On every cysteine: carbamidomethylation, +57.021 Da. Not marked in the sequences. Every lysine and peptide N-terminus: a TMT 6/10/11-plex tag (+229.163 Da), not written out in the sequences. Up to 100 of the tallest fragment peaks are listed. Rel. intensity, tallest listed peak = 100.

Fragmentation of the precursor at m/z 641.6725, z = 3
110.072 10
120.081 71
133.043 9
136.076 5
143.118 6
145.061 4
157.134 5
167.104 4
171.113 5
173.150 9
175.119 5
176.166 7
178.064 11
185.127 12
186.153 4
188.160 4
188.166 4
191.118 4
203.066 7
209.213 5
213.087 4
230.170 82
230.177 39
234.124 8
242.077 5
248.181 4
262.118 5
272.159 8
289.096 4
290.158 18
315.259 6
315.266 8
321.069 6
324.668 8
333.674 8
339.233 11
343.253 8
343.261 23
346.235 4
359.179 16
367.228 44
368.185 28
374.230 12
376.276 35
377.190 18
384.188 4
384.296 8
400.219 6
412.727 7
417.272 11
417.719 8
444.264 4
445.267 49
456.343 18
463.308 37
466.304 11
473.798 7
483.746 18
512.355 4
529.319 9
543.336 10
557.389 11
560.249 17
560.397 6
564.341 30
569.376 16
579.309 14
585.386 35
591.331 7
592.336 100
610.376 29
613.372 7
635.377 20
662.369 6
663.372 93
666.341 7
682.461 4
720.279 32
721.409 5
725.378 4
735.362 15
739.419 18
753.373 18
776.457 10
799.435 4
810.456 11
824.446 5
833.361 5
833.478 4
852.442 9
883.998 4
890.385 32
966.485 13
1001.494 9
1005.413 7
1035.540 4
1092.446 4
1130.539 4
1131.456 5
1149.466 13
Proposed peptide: HPDSSVNFAEFSK
Est. probability: 99%
Monoisotopic mass: 1921.9940 Da | Precursor error: +0.9 ppm | Share of listed intensity explained: 38% | Bond coverage: 11 of 12 | Species: Homo sapiens | Neutral mass: 1921.996 Da
Interpreted peaks:
110.072	imm H
120.081	imm F
230.170	cleaved tag
290.158	b(3)(2+)
324.668	b(4)-H2O(2+)
333.674	b(4)(2+)
339.233	a(1)
367.228	b(1)
368.185	b(5)-H2O(2+)
376.276	y(1)
377.190	b(5)(2+)
417.719	b(6)-H2O(2+)
463.308	y(2)
483.746	b(7)(2+)
579.309	b(3)
610.376	y(3)
666.341	b(4)
721.409	y(4)-H2O
725.378	a(5)
735.362	b(5)-H2O
739.419	y(4)
753.373	b(5)
810.456	y(5)
824.446	a(6)
852.442	b(6)
966.485	b(7)

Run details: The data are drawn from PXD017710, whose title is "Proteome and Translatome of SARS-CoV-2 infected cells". The origin of the sample is Homo sapiens. Sample conditions: run type: fraction series; material: cells; fraction: 5. Digestion protease: trypsin. Acquisition: HCD on Q Exactive HF.